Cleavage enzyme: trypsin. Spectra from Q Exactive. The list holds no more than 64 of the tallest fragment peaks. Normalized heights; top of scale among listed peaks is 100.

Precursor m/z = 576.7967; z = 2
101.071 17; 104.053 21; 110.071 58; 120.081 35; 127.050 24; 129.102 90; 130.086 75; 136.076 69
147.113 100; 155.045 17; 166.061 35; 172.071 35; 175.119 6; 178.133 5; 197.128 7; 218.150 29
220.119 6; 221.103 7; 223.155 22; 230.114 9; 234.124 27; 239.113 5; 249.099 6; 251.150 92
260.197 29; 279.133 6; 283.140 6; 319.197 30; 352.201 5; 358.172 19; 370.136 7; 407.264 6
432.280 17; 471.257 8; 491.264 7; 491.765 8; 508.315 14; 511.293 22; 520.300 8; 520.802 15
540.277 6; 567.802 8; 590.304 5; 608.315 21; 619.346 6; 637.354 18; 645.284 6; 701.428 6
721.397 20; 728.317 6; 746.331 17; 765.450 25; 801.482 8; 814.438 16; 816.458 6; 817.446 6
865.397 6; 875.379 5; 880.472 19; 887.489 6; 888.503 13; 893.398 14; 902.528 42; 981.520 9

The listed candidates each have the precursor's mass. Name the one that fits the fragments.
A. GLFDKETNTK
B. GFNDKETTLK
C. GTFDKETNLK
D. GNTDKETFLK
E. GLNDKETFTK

D

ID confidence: 0.99
Identified fragments: 120.08 (immonium F); 129.10 (y1-H2O); 130.09 (y1-NH3); 147.11 (y1); 155.05 (b2-NH3); 172.07 (b2); 260.20 (y2); 370.14 (b4-H2O); 407.26 (y3); 491.26 (y8++); 491.77 (y8++ iso1); 508.32 (y4); 619.35 (y5-H2O); 637.35 (y5); 645.28 (b6); 728.32 (b7-H2O); 746.33 (b7); 765.45 (y6); 865.40 (a8); 875.38 (b8-H2O); 880.47 (y7); 893.40 (b8); 981.52 (y8)
Another precursor seems to contribute: LHTQQIITAK, 2+, precursor 576.84. Ions: 218.15 (y2); 251.15 (b2); 319.20 (y3); 432.28 (y4); 608.32 (b5); 721.40 (b6); 801.48 (y7); 902.53 (y8)